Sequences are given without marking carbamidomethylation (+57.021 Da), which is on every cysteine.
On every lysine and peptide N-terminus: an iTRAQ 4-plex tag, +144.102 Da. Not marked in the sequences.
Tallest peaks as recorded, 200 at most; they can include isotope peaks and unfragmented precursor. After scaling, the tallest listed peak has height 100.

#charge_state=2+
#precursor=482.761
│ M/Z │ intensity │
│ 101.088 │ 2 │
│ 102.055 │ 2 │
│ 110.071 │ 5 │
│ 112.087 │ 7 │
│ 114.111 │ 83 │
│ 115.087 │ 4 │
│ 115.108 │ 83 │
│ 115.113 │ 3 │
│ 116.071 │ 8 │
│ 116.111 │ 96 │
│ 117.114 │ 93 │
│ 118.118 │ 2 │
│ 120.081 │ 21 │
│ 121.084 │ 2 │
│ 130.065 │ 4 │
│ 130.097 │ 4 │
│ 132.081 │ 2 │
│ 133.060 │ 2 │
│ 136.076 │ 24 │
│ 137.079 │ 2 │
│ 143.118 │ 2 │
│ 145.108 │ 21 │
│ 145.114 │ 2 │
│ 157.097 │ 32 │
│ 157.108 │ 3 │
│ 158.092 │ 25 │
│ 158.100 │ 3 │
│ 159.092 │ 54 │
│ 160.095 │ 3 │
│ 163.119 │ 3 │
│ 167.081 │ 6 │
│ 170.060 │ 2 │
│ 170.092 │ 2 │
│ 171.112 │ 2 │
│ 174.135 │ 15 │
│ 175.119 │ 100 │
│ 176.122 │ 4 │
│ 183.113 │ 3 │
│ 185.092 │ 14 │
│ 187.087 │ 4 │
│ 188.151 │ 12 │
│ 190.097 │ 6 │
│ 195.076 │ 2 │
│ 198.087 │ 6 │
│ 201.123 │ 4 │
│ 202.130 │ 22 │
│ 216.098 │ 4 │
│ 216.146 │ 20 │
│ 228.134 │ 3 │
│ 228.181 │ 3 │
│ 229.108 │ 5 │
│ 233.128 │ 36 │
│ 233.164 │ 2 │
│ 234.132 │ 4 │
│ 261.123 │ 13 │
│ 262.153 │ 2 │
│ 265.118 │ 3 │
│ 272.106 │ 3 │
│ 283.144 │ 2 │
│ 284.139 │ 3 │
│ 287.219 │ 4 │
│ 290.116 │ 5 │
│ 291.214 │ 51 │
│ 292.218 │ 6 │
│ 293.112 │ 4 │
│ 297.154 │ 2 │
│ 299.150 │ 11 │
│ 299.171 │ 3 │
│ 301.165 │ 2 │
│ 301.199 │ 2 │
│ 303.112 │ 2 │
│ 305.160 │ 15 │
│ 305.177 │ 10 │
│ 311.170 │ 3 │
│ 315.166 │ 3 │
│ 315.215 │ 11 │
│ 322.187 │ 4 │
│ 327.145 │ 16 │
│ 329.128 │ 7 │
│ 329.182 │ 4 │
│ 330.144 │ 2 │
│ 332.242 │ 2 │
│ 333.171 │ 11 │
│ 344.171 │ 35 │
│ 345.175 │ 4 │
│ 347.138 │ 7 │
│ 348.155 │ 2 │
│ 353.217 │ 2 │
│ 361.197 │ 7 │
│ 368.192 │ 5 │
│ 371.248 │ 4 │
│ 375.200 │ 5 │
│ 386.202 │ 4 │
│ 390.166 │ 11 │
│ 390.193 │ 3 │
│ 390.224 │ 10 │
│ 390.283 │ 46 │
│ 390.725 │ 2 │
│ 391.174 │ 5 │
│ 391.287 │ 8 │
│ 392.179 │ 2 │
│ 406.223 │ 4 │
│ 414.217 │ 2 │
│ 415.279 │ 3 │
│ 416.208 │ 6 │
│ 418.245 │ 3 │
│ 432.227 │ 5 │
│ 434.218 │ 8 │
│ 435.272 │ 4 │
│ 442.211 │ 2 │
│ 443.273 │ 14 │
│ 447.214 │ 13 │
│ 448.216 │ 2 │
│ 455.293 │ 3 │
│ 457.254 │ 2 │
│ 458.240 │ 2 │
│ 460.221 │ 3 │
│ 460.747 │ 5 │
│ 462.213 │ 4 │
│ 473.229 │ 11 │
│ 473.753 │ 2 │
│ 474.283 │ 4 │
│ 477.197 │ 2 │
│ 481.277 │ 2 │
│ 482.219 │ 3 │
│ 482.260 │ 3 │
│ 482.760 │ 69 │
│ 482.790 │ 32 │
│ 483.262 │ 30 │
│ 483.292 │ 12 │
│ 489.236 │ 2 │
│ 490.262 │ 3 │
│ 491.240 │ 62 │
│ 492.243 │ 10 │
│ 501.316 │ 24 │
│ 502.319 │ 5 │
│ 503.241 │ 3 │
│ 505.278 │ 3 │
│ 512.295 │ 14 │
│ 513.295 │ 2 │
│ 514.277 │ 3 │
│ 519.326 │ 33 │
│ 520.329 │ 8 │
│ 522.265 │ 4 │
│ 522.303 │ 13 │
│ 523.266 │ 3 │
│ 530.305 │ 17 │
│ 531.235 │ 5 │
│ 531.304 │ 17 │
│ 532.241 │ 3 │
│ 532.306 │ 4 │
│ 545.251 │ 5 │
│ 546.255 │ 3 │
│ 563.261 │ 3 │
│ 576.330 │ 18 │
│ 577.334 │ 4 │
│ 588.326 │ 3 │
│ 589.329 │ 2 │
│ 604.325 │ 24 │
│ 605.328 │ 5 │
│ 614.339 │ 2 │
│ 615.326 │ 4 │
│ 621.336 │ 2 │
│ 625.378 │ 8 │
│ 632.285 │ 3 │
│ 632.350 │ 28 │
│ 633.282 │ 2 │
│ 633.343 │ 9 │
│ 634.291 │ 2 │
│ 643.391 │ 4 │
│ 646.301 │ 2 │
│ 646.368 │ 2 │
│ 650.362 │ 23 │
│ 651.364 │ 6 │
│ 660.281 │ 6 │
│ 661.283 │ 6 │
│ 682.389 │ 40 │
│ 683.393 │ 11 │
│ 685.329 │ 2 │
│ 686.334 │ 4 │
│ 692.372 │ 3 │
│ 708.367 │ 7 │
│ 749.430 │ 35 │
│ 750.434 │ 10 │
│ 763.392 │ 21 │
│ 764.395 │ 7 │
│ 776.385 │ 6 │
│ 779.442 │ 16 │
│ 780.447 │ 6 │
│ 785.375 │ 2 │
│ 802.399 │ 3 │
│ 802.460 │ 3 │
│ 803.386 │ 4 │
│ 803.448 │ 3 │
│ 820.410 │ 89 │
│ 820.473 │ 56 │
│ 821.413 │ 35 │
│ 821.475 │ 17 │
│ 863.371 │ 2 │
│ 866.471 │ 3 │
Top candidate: GMTGIWR - 0.99
Calculated mass: 963.5082 Da
Share of listed intensity explained: 44%
Cleavages seen: 6 of 6
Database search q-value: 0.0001
Protein match: Chloride intracellular channel protein 4 (Clic4, Q9QYB1)
Measured neutral mass: 963.507 Da
Fragment matches: 175.119 y1 | 361.197 y2 | 474.283 y3 | 632.350 y5 | 763.392 y6 | 202.130 b1 | 333.171 b2 | 434.218 b3 | 491.240 b4 | 604.325 b5 | 157.108 y1-H2O | 158.092 y1-NH3 | 344.171 y2-NH3 | 457.254 y3-NH3 | 513.295 y4-H2O | 514.277 y4-NH3 | 614.339 y5-H2O | 615.326 y5-NH3 | 416.208 b3-H2O | 473.229 b4-H2O | 174.135 a1 | 305.177 a2 | 406.223 a3 | 576.330 a5 | 473.753 precursor-H2O++ | 482.760 precursor++ | 272.106 MTG-H2O internal | 290.116 MTG internal | 458.240 TGIW internal | 112.087 R-NH3 immonium | 159.092 W immonium | 145.108 intact tag | 114.111 reporter ion | 115.108 reporter ion | 115.113 reporter ion | 116.111 reporter ion | 117.114 reporter ion | 118.118 reporter ion iso1 | 160.095 W immonium iso1 | 176.122 y1 iso1 | 345.175 y2-NH3 iso1 | 483.262 precursor++ iso1 | 492.243 b4 iso1 | 577.334 a5 iso1 | 605.328 b5 iso1 | 764.395 y6 iso1

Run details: Sample source (organism): Mus musculus. Recorded for this sample: material: sperm; itraq mix: Cmtm4 knockout and wild type. The digesting enzyme was trypsin. Note that the instrument was Q Exactive.